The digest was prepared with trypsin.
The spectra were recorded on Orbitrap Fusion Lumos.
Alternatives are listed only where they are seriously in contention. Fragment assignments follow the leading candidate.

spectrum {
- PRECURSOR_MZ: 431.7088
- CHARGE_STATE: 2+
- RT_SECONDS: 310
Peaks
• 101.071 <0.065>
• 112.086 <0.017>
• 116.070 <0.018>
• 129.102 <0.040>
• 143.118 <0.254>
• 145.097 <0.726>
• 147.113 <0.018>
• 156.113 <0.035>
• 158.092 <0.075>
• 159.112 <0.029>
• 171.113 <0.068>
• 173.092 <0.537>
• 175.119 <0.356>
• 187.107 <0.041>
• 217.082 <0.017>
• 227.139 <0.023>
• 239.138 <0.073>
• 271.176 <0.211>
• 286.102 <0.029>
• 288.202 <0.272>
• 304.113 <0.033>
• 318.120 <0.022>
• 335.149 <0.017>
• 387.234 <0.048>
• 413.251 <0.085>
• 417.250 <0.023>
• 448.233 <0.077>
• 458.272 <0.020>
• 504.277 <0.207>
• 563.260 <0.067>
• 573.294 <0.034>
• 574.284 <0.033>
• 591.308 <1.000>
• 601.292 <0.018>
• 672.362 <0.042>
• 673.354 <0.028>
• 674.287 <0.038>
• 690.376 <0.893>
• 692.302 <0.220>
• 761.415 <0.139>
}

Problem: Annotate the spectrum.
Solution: {"y1+": 175.119, "y2+": 335.149, "y3+": 448.233, "y4+": 563.260, "y5+": 692.302, "b2+": 171.113, "y1-NH3+": 158.092, "y2-NH3+": 318.120, "y5-H2O+": 674.287, "a2+": 143.118, "imm R-NH3": 112.086}

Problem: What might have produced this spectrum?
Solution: AVEDLC[Carbamidomethyl]R (probable); alternatively GIEC[Carbamidomethyl]DIR (outside chance)
More than one peptide fits the precursor and some of the fragments.

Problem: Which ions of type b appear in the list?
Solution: b2.

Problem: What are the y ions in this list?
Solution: y1, y2, y3, y4 and y5.

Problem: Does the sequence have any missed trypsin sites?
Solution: No, none.

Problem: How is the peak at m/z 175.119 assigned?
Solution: Ion: y1+. m/z: 175.119. Corresponds to the last residue (R), charge 1+.